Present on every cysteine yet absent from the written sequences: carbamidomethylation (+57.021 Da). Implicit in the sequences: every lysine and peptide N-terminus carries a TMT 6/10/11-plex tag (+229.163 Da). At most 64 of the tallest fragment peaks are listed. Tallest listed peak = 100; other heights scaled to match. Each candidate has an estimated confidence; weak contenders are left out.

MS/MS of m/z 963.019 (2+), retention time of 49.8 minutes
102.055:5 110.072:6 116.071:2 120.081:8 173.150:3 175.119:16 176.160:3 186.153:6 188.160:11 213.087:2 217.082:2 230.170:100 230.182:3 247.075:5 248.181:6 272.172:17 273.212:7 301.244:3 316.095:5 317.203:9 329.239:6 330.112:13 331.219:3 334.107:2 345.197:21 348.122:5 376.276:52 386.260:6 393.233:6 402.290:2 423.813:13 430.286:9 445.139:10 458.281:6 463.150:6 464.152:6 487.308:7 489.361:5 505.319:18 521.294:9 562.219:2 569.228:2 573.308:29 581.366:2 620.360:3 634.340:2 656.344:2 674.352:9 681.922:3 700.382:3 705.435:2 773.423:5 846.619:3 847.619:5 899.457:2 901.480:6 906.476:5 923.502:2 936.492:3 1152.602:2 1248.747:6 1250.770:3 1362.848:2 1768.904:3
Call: DLDTVQTW(diox)SLEK
Confidence in the match: fairly confident, 90%
Not ruled out: none found
Molecular formula: C79[13C]8H139N17[15N]2O29
Theoretical neutral mass: 1924.0195 Da
Matched intensity: 54%
Bonds covered: 10 of 11
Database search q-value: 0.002
Protein: Microtubule-actin cross-linking factor 1, isoforms 1/2/3/4 (Macf1, Q9QXZ0)
Position in protein: 966-977
Taxon: Mus musculus
Residues the ladder does not order: S9-L10
Fragment annotation:
230.17	tag ion
376.28	y1
573.31	b3
345.20	b1
505.32	y2
674.35	b4
430.29	a2
317.20	a1
487.31	y2-H2O
901.48	b6
458.28	b2
102.06	E immonium
906.48	y5-NH3
773.42	b5
705.44	y4
1152.60	y7
923.50	y5
656.34	b4-H2O

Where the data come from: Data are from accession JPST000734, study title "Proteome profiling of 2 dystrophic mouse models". Material from Mus musculus was analysed. Sample conditions: strain: C57BL/6 background; material: tibialis anterior muscle; health: mixed: healthy and Duchenne muscular dystrophy models; time: 80 weeks of age; multiplexed genotypes: wild type, mdx, mdx52 (3 mice each); fraction: IEF fraction 17. Digestion: trypsin. The measurements used Q Exactive as the mass spectrometer and HCD for fragmentation.